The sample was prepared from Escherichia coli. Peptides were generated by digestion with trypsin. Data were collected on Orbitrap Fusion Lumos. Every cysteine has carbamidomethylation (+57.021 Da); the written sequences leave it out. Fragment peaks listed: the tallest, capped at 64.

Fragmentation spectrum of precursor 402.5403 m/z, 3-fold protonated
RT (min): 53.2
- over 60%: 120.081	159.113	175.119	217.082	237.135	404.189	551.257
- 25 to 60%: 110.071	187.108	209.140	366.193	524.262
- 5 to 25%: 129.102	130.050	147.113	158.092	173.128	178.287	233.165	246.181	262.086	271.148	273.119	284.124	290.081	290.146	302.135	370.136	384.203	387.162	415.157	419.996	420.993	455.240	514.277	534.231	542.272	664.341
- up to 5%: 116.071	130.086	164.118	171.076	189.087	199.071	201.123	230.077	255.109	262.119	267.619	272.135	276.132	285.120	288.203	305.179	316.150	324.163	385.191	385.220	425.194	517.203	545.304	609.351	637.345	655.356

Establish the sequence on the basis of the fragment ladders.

Neutral mass 1204.599 Da (precursor m/z 402.5403, 3+).

From a start of water plus a proton (19.018), the y ions read from the C-terminal end:
y1 175.119: +156.101 = R
y2 290.146: +115.027 = D
y3 404.189: +114.043 = N
y4 551.257: +147.068 = F
y5 664.341: +113.084 = L/I
Last y ion to MH+: 541.27 = an open gap

b series from the N-terminal end, starting value H+ (1.007):
b2 237.135: +236.128 = a gap, perhaps H + V
b3 384.203: +147.068 = F
b4 455.240: +71.037 = A
b5 542.272: +87.032 = S
b6 655.356: +113.084 = L/I

These singly charged ions give only part of the sequence: [gap 236.128]FASLFNDR. L stands for leucine or isoleucine, which have the same mass.

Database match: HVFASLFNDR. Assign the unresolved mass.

Gap 236.128 -> HV (236.127)
Peptide mass: 1204.599 Da (calculated).

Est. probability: 99%
Assigned peaks: 110.071 = immonium H, 120.081 = immonium F, 158.092 = y1-NH3, 173.128 = internal SL-CO, 175.119 = y1, 201.123 = internal SL, 209.140 = a2, 230.077 = internal ND, 237.135 = b2, 262.119 = internal FN, 267.619 = y4-NH3 2+, 272.135 = y2-H2O, 273.119 = y2-NH3, 276.132 = y4 2+, 290.146 = y2, 324.163 = y5-NH3 2+, 366.193 = b3-H2O, 384.203 = b3, 387.162 = y3-NH3, 404.189 = y3, 455.240 = b4, 514.277 = a5, 524.262 = b5-H2O, 534.231 = y4-NH3, 542.272 = b5, 551.257 = y4, 637.345 = b6-H2O, 655.356 = b6, 664.341 = y5